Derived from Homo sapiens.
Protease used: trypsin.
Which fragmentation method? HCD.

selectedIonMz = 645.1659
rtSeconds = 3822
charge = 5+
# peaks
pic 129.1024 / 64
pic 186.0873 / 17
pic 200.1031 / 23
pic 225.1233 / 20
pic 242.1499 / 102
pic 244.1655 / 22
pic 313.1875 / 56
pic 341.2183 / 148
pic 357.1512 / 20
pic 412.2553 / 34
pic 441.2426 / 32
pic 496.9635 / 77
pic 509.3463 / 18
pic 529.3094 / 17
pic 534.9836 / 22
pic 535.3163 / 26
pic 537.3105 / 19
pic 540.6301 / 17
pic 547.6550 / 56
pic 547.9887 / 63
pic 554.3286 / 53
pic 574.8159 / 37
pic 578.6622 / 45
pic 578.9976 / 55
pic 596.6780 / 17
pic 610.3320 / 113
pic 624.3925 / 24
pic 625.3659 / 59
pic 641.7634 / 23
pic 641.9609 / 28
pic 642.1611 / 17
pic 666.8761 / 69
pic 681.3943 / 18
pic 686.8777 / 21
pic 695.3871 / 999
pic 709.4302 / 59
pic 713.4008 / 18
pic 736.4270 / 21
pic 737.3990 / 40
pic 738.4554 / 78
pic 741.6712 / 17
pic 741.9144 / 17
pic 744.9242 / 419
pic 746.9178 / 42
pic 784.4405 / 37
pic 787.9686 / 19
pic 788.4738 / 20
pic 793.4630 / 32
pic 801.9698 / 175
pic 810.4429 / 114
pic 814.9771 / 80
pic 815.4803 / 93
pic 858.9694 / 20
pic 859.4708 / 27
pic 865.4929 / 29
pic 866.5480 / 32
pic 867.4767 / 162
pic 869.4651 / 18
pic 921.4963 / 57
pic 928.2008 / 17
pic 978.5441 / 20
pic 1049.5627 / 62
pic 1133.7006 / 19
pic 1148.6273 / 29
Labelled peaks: y1-H2O (129.1024), int(NA) (186.0873), int(QA) (200.1031), b2-NH3 (225.1233), b2 (242.1499), y2 (244.1655), b3 (313.1875), y3 (341.2183), int(GNAN) (357.1512), y4 (412.2553), b4 (441.2426), y16^3 (540.6301), b5 (554.3286), y11^2 (574.8159), y12^2 (610.3320), b6 (625.3659), precursor-NH3^5 (641.7634), precursor-NH3^5 isotope (641.9609), precursor-NH3^5 2nd isotope (642.1611), y13^2 (666.8761), y14-NH3^2 (686.8777), y14^2 (695.3871), b14^2 (709.4302), y7 (713.4008), b7 (738.4554), y15^2 (744.9242), y8 (784.4405), b16-NH3^2 (793.4630), b16^2 (801.9698), y16^2 (810.4429), b17-NH3^2 (858.9694), b17-NH3^2 isotope (859.4708), b8 (866.5480), y9 (921.4963), b11 (1133.7006), y11 (1148.6273)
Putative IDs:
1) IQAQLALKPGLIGNANMVGLANLHAMGIAPPK	confident, 99%
Modified residues: none | Error: -0.3 ppm | Protein: U4/U6 small nuclear ribonucleoprotein Prp3 (PRPF3, O43395) | Measured neutral mass: 3220.793 Da | Residues whose order the peaks leave open: I1-Q2, P9-L11, I12-N14, A15-N16, N22-L23, M26-I28, P31-K32